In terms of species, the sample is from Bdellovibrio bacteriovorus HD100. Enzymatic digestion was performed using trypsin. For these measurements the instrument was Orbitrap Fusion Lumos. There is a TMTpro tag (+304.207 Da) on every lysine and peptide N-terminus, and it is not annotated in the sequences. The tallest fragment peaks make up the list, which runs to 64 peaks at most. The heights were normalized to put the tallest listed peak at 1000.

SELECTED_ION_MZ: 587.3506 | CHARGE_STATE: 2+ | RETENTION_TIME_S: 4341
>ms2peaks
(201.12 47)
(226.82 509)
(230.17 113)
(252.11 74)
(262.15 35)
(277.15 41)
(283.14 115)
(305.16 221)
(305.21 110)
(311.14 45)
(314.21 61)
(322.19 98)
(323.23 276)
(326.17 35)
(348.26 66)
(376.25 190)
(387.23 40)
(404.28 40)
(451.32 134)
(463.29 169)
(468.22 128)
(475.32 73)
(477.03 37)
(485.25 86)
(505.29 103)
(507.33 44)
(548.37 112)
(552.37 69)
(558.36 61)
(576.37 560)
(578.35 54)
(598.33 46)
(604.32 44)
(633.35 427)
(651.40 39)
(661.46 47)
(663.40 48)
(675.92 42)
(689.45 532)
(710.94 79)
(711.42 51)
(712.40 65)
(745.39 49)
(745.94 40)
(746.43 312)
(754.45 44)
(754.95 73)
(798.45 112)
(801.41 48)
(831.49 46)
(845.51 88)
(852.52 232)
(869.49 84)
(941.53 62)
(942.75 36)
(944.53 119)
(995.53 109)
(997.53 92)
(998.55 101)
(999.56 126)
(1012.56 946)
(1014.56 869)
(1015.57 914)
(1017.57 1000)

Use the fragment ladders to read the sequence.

At charge 2+, a precursor m/z of 587.3506 gives a neutral mass of 1172.687 Da.

From the C-terminus, the y series, with water plus one proton (19.018) as its origin:
y2 322.19: +303.17 = a gap consistent with F + R
y3 485.25: +163.06 = Y
y4 598.33: +113.08 = L/I
y5 711.42: +113.09 = L/I
y6 798.45: +87.03 = S
From: last y ion; to: whole peptide (MH+); difference: 375.24 = A with the terminal +304.21

Take a proton (1.007) as the start and read the b series from the N-terminus:
b1 376.25: +375.24 = A with the terminal +304.21
b2 463.29: +87.04 = S
b3 576.37: +113.08 = L/I
b4 689.45: +113.08 = L/I
b5 852.52: +163.07 = Y
MH+ - H2O - last b ion: 303.16 = a gap consistent with F + R

Partial sequence: ASLLY[gap 303.17]. I and L are not distinguished.

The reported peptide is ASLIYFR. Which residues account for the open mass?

303.17 = FR (calculated 303.170)
Total: 1172.688 Da calculated, 1172.687 Da from the precursor.

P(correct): 99%
Peak labels: 322.19 -> y2; 485.25 -> y3; 598.33 -> y4; 711.42 -> y5; 798.45 -> y6; 376.25 -> b1; 463.29 -> b2; 576.37 -> b3; 689.45 -> b4; 852.52 -> b5; 305.16 -> y2-NH3; 468.22 -> y3-NH3; 558.36 -> b3-H2O; 348.26 -> a1; 548.37 -> a3; 661.46 -> a4; 578.35 -> precursor-H2O²⁺; 314.21 -> internal-SLI; 305.21 -> intact tag